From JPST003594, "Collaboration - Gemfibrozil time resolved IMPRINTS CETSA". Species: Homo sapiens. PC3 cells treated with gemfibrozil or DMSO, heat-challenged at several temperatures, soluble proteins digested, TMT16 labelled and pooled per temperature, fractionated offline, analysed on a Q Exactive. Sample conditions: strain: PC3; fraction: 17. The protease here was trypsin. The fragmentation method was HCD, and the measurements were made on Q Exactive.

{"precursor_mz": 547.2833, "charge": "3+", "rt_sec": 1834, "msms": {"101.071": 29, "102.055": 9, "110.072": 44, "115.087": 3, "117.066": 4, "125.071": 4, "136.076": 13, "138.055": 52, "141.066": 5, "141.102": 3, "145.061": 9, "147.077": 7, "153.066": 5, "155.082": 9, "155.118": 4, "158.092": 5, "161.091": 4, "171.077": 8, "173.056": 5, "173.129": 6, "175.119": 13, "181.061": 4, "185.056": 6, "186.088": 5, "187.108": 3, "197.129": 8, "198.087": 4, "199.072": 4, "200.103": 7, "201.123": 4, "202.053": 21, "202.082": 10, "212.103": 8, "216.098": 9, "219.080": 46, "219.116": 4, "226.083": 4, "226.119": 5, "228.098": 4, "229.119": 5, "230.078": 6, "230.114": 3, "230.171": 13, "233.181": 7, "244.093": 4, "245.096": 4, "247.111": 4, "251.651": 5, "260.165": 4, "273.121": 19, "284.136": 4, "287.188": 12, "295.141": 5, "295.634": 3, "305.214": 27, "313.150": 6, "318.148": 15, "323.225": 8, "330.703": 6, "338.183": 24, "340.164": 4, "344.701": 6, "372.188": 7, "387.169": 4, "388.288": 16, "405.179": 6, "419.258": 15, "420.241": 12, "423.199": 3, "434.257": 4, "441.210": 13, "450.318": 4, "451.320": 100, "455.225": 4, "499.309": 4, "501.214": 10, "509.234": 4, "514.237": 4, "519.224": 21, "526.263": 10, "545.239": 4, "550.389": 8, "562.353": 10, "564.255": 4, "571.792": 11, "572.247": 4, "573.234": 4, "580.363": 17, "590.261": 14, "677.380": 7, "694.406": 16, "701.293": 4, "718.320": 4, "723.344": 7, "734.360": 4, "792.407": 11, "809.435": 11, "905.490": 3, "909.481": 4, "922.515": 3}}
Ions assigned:
m/z 451.320: y1 +K(+304.21)
m/z 580.363: y2 +E
m/z 694.406: y3 +N
m/z 809.435: y4 +D
m/z 922.515: y5 +L
m/z 219.080: b2 +AM(+15.99)
m/z 318.148: b3 +V
m/z 405.179: b4 +S
m/z 519.224: b5 +N
m/z 590.261: b6 +A
m/z 718.320: b7 +Q
m/z 562.353: y2-18
m/z 677.380: y3-17
m/z 792.407: y4-17
m/z 905.490: y5-17
m/z 155.082: b2-64
m/z 387.169: b4-18
m/z 455.225: b5-64
m/z 501.214: b5-18
m/z 526.263: b6-64
m/z 572.247: b6-18
m/z 573.234: b6-17
m/z 701.293: b7-17
m/z 273.121: int. SNA
m/z 372.188: int. VSNA
m/z 101.071: Q immonium
m/z 102.055: E immonium
m/z 305.214: cleaved tag
Rank 1: AM(+15.99)VSNAQLDNEK(+304.21), very strong
Chemical formula: C61[13C]7H115N17[15N]2O25S
Calculated monoisotopic mass: 1638.8208 Da
Mass error: +4.4 ppm
Bonds covered: 10 of 11
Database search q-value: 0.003
Observed mass: 1638.828 Da